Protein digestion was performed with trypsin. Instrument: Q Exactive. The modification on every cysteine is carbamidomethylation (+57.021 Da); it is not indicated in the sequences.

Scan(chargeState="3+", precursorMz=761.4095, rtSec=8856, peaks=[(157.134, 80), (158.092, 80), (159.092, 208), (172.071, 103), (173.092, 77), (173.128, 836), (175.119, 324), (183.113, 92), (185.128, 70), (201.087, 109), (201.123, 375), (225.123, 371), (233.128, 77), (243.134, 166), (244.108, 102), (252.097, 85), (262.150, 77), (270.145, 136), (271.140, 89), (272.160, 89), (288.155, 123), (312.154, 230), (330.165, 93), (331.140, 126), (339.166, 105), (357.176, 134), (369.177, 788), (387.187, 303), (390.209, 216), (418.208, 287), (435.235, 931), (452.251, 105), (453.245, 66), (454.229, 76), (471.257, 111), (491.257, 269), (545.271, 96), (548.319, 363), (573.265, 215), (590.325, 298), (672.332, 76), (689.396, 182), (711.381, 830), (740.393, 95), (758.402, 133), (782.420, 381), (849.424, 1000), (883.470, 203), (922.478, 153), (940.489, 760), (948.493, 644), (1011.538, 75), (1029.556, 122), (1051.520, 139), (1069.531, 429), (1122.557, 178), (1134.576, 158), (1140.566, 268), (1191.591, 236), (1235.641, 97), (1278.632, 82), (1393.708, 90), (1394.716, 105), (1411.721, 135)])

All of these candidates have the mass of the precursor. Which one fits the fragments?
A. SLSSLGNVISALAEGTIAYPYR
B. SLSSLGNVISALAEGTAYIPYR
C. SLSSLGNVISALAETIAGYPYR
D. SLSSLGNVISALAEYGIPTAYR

B, namely SLSSLGNVISALAEGTAYIPYR. Match counts for b and y ions: 12 for A, 14 for B, 10 for C and 9 for D.

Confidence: very strong
Fragment matches: int(AL-CO) = 157.134, y1-NH3 = 158.092, int(GN) = 172.071, int(TA) = 173.092, a2 = 173.128, y1 = 175.119, b2-H2O = 183.113, int(AL) = 185.128, int(AE) = 201.087, b2 = 201.123, b3-H2O = 270.145, int(GNV) = 271.140, int(ISA) = 272.160, b3 = 288.155, b4-H2O = 357.176, y3-NH3 = 418.208, y3 = 435.235, y4 = 548.319, y5 = 711.381, b8-H2O = 740.393, b8 = 758.402, y6 = 782.420, y7 = 883.470, y8-H2O = 922.478, y8 = 940.489, b11-H2O = 1011.538, b11 = 1029.556, y9-H2O = 1051.520, y9 = 1069.531, y10-H2O = 1122.557, y10 = 1140.566, y11-H2O = 1235.641, y13-H2O = 1393.708, y13-H2O+i = 1394.716, y13 = 1411.721